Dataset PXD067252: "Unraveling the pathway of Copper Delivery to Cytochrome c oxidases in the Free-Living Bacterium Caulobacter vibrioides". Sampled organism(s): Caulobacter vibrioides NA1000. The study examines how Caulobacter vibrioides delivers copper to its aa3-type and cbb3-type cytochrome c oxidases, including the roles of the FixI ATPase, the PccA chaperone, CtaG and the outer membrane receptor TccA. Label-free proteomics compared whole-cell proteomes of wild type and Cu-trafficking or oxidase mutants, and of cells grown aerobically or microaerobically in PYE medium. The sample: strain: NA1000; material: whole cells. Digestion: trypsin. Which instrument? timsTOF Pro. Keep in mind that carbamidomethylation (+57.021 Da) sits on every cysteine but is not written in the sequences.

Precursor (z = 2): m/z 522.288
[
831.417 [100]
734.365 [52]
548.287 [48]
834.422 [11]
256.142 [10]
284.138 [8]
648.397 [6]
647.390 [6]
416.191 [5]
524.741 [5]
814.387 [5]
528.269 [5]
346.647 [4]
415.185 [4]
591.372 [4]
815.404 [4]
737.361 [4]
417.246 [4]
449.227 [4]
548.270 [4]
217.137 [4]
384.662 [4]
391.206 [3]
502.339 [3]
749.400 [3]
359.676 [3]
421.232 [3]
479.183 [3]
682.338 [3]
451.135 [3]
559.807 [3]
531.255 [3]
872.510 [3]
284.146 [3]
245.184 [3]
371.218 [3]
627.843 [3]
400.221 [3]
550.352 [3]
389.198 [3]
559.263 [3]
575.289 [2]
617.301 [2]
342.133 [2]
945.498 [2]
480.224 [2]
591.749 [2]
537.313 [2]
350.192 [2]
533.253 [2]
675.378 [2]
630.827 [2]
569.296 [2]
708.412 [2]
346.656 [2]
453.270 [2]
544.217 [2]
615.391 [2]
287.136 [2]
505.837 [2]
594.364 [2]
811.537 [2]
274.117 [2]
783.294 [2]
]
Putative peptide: VLPWMIER (99%)
Modifications: none
Molecular formula: C49H78N12O11S
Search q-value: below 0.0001
Precursor neutral mass: 1042.561 Da
Stretches of unproven order: V1-L2, I6-R8
Interpreted peaks:
284.138	int PW
287.136	y2-NH3
400.221	y3-NH3
417.246	y3
531.255	y4-NH3
548.287	y4
734.365	y5
814.387	y6-NH3
831.417	y6